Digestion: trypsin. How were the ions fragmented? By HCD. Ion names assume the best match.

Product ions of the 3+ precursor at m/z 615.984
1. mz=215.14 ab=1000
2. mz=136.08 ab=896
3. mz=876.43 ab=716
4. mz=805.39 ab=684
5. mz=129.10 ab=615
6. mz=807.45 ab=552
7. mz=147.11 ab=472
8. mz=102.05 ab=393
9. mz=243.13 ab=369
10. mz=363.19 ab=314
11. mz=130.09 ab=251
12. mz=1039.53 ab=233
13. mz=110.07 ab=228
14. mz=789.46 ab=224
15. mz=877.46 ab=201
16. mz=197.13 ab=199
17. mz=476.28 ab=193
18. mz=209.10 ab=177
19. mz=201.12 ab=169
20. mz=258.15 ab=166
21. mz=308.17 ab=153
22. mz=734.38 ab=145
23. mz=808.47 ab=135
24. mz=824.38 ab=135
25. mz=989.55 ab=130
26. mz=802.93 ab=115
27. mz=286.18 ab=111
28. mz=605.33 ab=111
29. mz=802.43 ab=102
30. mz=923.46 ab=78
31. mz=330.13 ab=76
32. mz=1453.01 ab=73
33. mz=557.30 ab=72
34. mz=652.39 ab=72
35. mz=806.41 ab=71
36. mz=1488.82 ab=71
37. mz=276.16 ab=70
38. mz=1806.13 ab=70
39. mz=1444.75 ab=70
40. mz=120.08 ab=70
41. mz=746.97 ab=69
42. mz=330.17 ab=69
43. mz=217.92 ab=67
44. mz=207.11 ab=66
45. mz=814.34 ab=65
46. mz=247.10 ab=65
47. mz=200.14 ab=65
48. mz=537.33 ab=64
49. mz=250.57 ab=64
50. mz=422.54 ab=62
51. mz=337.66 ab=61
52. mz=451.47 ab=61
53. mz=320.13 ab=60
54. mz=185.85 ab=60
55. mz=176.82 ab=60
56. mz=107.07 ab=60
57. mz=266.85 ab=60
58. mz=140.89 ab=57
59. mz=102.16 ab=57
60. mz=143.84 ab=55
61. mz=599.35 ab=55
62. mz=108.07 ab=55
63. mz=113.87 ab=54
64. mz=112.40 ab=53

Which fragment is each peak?
y1 147.11; y2 276.16; y3 363.19; y4 476.28; y7 805.39; y8 876.43; b2 243.13; b7 807.45; y1-18 129.10; y1-17 130.09; y2-18 258.15; a1 102.05; a2 215.14; int. IS 201.12; int. AEE 330.13; int. EIS 330.17; immonium H 110.07; immonium Y 136.08

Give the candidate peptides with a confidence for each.
ELLARSHYAAEEISEK, 99%